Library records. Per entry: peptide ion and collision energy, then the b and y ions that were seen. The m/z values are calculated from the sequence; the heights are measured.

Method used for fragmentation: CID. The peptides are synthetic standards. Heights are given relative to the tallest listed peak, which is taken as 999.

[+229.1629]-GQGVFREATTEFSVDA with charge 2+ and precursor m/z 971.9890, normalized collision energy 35
571.34; 20 = b4+ / 588.32; 10 = b9++
638.85; 20 = b10++ / 703.37; 200 = b11++
718.41; 20 = b5+ / 776.90; 160 = b12++
820.42; 280 = b13++ / 869.95; 130 = b14++
874.51; 20 = b6+ / 927.47; 999 = b15++
940.43; 10 = y9+ / 1003.55; 10 = b7+
1074.59; 20 = b8+ / 1175.64; 10 = b9+
1276.68; 10 = b10+ / 1372.64; 10 = y12+
1405.73; 30 = b11+ / 1552.80; 20 = b12+

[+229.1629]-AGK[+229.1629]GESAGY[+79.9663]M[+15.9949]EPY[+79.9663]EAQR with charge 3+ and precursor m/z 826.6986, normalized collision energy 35
301.21; 30 = b1+ / 303.18; 20 = y2+
358.23; 60 = b2+ / 374.21; 90 = y3+
386.76; 30 = b4++ / 422.17; 10 = y6++
451.28; 260 = b5++ / 486.69; 20 = y7++
494.80; 140 = b6++ / 503.26; 60 = y4+
530.31; 250 = b7++ / 558.82; 120 = b8++
680.34; 240 = b9++ / 681.73; 20 = y9++
710.24; 10 = y10++ / 715.49; 30 = b3+
746.29; 100 = y5+ / 753.86; 200 = b10++
772.51; 999 = b4+ / 789.27; 20 = y12++
818.38; 120 = b11++ / 843.34; 440 = y6+
866.90; 10 = b12++ / 901.55; 40 = b5+
972.38; 40 = y7+ / 988.58; 70 = b6+
1052.94; 150 = b14++ / 1059.62; 30 = b7+
1060.93; 20 = y15++ / 1088.46; 80 = b15++
1089.44; 80 = y16++ / 1116.64; 30 = b8+
1119.42; 60 = y8+ / 1152.49; 90 = b16++
1359.67; 10 = b9+ / 1362.45; 20 = y9+
1419.47; 60 = y10+ / 1490.51; 20 = y11+
1577.54; 30 = y12+ / 1635.75; 10 = b11+

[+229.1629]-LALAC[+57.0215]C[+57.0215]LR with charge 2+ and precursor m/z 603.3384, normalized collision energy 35
175.12; 70 = y1+ / 288.20; 30 = y2+
340.15; 10 = y5++ / 343.25; 859 = b1+
414.29; 380 = b2+ / 432.21; 20 = y7++
448.23; 60 = y3+ / 527.38; 480 = b3+
598.41; 110 = b4+ / 608.26; 30 = y4+
679.30; 270 = y5+ / 758.44; 180 = b5+
792.39; 320 = y6+ / 863.42; 999 = y7+
918.47; 200 = b6+ / 1031.56; 180 = b7+

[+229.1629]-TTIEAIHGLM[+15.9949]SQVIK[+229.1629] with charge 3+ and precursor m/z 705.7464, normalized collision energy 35
331.22; 38 = b1+ / 376.28; 622 = y1+
432.27; 38 = b2+ / 475.78; 415 = y6++
489.36; 999 = y2+ / 526.80; 886 = b8++
545.35; 75 = b3+ / 560.83; 57 = y8++
583.34; 377 = b9++ / 588.43; 547 = y3+
629.36; 358 = y9++ / 656.86; 565 = b10++
674.39; 302 = b4+ / 716.49; 207 = y4+
721.42; 94 = y11++ / 745.43; 358 = b5+
764.41; 490 = b12++ / 785.94; 57 = y12++
803.52; 547 = y5+ / 813.94; 584 = b13++
842.49; 57 = y13++ / 858.51; 754 = b6+
870.48; 207 = b14++ / 893.01; 132 = y14++
950.55; 245 = y6+ / 995.57; 264 = b7+
1052.59; 38 = b8+ / 1063.64; 75 = y7+
1120.66; 245 = y8+ / 1165.68; 94 = b9+
1257.72; 38 = y9+

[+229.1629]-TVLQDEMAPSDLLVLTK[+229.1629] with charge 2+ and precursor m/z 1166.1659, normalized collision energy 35
331.22; 30 = b1+ / 376.28; 80 = y1+
430.29; 120 = b2+ / 477.32; 170 = y2+
543.37; 140 = b3+ / 590.41; 310 = y3+
643.40; 20 = y10++ / 671.43; 170 = b4+
689.48; 160 = y4+ / 786.46; 639 = b5+
802.56; 80 = y5+ / 915.50; 779 = b6+
1030.67; 50 = y7+ / 1046.54; 559 = b7+
1117.70; 999 = y8+ / 1214.63; 879 = b9+
1285.79; 300 = y10+ / 1301.66; 20 = b10+
1416.69; 400 = b11+ / 1529.77; 60 = b12+
1545.88; 260 = y12+ / 1642.86; 100 = b13+
1660.90; 120 = y13+ / 1741.92; 130 = b14+
1788.96; 50 = y14+ / 1855.01; 60 = b15+
1902.05; 70 = y15+ / 1956.06; 10 = b16+

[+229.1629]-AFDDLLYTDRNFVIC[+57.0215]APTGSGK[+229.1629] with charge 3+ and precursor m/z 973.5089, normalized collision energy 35
301.21; 40 = b1+ / 376.28; 60 = y1+
388.23; 10 = y6++ / 433.30; 50 = y2+
448.28; 40 = b2+ / 520.33; 70 = y3+
560.31; 20 = y9++ / 563.30; 250 = b3+
577.35; 100 = y4+ / 678.40; 559 = y5+
683.37; 10 = y11++ / 720.37; 40 = b10++
775.45; 559 = y6+ / 777.39; 70 = b11++
791.41; 100 = b5+ / 818.45; 999 = y13++
846.49; 110 = y7+ / 850.93; 80 = b12++
875.96; 80 = y14++ / 900.46; 310 = b13++
904.50; 140 = b6+ / 926.48; 50 = y15++
957.00; 300 = b14++ / 1006.52; 260 = y8+
1008.01; 180 = y16++ / 1037.02; 280 = b15++
1064.56; 70 = y17++ / 1067.56; 130 = b7+
1072.54; 519 = b16++ / 1119.60; 160 = y9+
1121.10; 879 = y18++ / 1168.61; 40 = b8+
1171.59; 30 = b18++ / 1178.61; 589 = y19++
1200.10; 60 = b19++ / 1218.67; 70 = y10+
1236.13; 100 = y20++ / 1272.13; 50 = b21++
1283.64; 300 = b9+ / 1309.66; 180 = y21++
1365.74; 40 = y11+ / 1479.78; 50 = y12+
1553.78; 10 = b11+ / 1635.88; 10 = y13+
1799.92; 50 = b13+ / 1913.00; 20 = b14+

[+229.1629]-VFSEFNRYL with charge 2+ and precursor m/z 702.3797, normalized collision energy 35
295.17; 50 = y2+ / 329.24; 310 = b1+
451.27; 40 = y3+ / 476.31; 200 = b2+
538.26; 30 = y8++ / 555.30; 999 = b7++
563.34; 150 = b3+ / 565.31; 40 = y4+
636.83; 310 = b8++ / 692.38; 440 = b4+
712.38; 310 = y5+ / 839.45; 210 = b5+
841.42; 70 = y6+ / 928.45; 240 = y7+
953.49; 160 = b6+ / 1075.52; 729 = y8+
1109.59; 20 = b7+

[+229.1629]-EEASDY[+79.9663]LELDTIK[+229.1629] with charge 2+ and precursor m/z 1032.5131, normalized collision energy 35
359.21; 90 = b1+ / 376.28; 699 = y1+
474.28; 60 = y6++ / 488.26; 210 = b2+
489.36; 250 = y2+ / 530.83; 60 = y7++
559.29; 160 = b3+ / 590.41; 519 = y3+
646.32; 110 = b4+ / 652.34; 30 = y8++
705.43; 160 = y4+ / 709.85; 110 = y9++
753.37; 80 = y10++ / 761.35; 529 = b5+
788.89; 180 = y11++ / 818.52; 260 = y5+
853.41; 80 = y12++ / 947.56; 430 = y6+
1004.38; 999 = b6+ / 1060.65; 170 = y7+
1117.47; 140 = b7+ / 1246.51; 160 = b8+
1303.67; 340 = y8+ / 1359.59; 130 = b9+
1418.70; 80 = y9+ / 1474.62; 400 = b10+
1505.73; 160 = y10+ / 1575.67; 60 = b11+
1576.77; 90 = y11+ / 1688.75; 140 = b12+
1705.81; 10 = y12+

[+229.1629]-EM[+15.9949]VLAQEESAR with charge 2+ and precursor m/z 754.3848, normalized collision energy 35
246.16; 30 = y2+ / 333.19; 679 = y3+
359.21; 659 = b1+ / 360.17; 50 = y6++
462.23; 999 = y4+ / 506.25; 220 = b2+
575.28; 20 = y10++ / 591.27; 220 = y5+
605.32; 380 = b3+ / 719.33; 639 = y6+
789.44; 460 = b5+ / 790.37; 839 = y7+
903.45; 659 = y8+ / 917.50; 400 = b6+
1002.52; 440 = y9+ / 1046.54; 689 = b7+
1149.56; 400 = y10+ / 1175.58; 679 = b8+
1262.61; 140 = b9+ / 1333.65; 180 = b10+

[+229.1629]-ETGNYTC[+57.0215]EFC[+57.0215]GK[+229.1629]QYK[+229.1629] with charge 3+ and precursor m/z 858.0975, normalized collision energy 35
359.21; 200 = b1+ / 376.28; 260 = y1+
460.26; 90 = b2+ / 512.83; 50 = y4++
517.28; 50 = b3+ / 539.34; 240 = y2+
541.34; 170 = y5++ / 621.36; 280 = y6++
631.32; 280 = b4+ / 667.40; 260 = y3+
694.89; 699 = y7++ / 759.41; 160 = y8++
794.39; 390 = b5+ / 839.43; 360 = y9++
889.95; 180 = y10++ / 895.44; 170 = b6+
953.45; 500 = b12++ / 971.48; 280 = y11++
1017.48; 450 = b13++ / 1024.66; 40 = y4+
1028.51; 160 = y12++ / 1055.47; 80 = b7+
1057.02; 230 = y13++ / 1081.68; 240 = y5+
1099.01; 300 = b14++ / 1107.54; 999 = y14++
1184.51; 310 = b8+ / 1241.71; 180 = y6+
1331.58; 110 = b9+ / 1388.78; 60 = y7+
1491.61; 50 = b10+ / 1517.82; 20 = y8+
1548.63; 20 = b11+ / 1677.85; 30 = y9+
1778.90; 20 = y10+